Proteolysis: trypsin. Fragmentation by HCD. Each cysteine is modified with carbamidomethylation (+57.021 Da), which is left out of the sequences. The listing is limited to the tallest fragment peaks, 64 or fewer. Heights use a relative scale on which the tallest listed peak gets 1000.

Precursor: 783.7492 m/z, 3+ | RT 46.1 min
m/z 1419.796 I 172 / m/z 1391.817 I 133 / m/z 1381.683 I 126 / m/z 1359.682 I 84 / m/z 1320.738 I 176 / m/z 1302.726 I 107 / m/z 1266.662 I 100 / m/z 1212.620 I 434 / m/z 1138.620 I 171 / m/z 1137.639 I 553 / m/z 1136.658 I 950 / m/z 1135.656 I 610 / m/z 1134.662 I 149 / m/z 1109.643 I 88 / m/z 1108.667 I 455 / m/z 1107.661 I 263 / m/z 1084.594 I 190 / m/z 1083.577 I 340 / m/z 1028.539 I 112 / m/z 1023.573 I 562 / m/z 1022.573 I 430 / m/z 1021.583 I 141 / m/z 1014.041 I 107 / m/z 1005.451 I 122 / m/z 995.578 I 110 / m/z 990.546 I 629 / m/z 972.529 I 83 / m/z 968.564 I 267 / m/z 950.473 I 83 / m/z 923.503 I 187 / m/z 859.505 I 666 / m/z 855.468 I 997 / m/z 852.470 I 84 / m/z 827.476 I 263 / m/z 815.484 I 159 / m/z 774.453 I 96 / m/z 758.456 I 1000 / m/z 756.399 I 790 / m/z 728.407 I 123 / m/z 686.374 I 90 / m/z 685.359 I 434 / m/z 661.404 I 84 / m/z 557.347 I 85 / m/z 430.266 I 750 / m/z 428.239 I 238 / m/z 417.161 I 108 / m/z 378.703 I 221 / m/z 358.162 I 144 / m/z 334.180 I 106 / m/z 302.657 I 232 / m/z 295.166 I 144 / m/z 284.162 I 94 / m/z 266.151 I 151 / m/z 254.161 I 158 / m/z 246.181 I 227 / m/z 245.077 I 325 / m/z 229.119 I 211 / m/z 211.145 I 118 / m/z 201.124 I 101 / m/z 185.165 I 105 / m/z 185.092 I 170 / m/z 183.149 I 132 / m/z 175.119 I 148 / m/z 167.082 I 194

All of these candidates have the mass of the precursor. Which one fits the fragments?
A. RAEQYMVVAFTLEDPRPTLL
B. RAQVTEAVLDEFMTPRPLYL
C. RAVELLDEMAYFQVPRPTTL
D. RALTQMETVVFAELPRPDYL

Answer: B

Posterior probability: 99%
What each peak is: y2 = 295.166 | y5 = 661.404 | y6 = 758.456 | y7 = 859.505 | y8 = 990.546 | y10 = 1266.662 | y11 = 1381.683 | b6 = 685.359 | b7 = 756.399 | b7²⁺ = 378.703 | b8 = 855.468 | b8²⁺ = 428.239 | b9 = 968.564 | b10 = 1083.577 | b11 = 1212.620 | b12 = 1359.682 | y8-H2O = 972.529 | b6-H2O²⁺ = 334.180 | a7 = 728.407 | a8 = 827.476 | int. LDE = 358.162